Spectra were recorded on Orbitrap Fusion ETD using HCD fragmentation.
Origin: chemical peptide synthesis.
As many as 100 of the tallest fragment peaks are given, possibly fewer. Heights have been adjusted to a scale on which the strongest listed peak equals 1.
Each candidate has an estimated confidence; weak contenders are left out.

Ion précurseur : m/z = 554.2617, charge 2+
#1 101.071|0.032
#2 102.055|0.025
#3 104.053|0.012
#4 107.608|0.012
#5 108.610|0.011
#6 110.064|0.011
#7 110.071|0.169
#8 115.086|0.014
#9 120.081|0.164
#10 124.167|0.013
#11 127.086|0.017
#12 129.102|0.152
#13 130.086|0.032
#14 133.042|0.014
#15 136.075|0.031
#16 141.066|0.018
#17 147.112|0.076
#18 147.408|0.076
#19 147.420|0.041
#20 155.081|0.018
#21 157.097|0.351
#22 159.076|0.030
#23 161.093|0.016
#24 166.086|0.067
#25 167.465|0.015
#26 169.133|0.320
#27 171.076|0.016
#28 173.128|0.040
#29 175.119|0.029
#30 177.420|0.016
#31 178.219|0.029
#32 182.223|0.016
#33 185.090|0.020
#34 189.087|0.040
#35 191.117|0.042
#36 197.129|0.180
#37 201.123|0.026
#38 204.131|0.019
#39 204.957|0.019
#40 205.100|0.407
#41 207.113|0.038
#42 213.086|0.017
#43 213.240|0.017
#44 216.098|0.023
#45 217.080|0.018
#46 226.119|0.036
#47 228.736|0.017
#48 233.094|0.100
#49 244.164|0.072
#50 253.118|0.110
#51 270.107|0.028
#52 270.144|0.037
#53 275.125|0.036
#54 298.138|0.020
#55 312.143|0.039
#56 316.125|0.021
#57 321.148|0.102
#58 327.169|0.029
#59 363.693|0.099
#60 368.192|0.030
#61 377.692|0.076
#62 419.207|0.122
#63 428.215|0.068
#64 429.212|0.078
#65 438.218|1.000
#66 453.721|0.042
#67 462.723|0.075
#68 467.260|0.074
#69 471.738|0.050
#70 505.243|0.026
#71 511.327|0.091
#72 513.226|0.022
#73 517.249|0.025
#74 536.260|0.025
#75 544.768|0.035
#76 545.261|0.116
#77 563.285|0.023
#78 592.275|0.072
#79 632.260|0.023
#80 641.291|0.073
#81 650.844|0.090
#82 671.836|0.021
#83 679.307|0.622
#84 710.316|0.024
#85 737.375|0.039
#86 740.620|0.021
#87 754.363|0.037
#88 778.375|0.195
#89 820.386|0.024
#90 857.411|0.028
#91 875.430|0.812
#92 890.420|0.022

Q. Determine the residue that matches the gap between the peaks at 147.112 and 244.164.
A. Difference 97.052, in line with proline (P) (residue mass 97.053).

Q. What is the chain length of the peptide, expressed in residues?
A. Number of residues: 10.

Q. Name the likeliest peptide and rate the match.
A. TMPVSSC[Carbamidomethyl]TPK (0.99)

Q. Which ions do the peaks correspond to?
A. 147.112 y1, 244.164 y2, 505.243 y4, 592.275 y5, 679.307 y6, 778.375 y7, 875.430 y8, 438.218 y8++, 233.094 b2, 429.212 b4, 129.102 y1-H2O, 130.086 y1-NH3, 857.411 y8-H2O, 205.100 a2, 545.261 prec-H2O++, 169.133 int PV-CO, 197.129 int PV, 632.260 int PVSSC[Carbamidomethyl]T, 104.053 imm(M), 133.042 imm(C(cam))

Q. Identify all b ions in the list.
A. b2 and b4.

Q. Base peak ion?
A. The peak at m/z 438.218 belongs to y8++, i.e. the last 8 residues (PVSSCTPK), charge 2+.

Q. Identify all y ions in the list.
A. y1, y2, y4, y5, y6, y7 and y8.

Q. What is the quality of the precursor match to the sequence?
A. Taking 554.2623 as the calculated m/z, the error equals -1.1 ppm.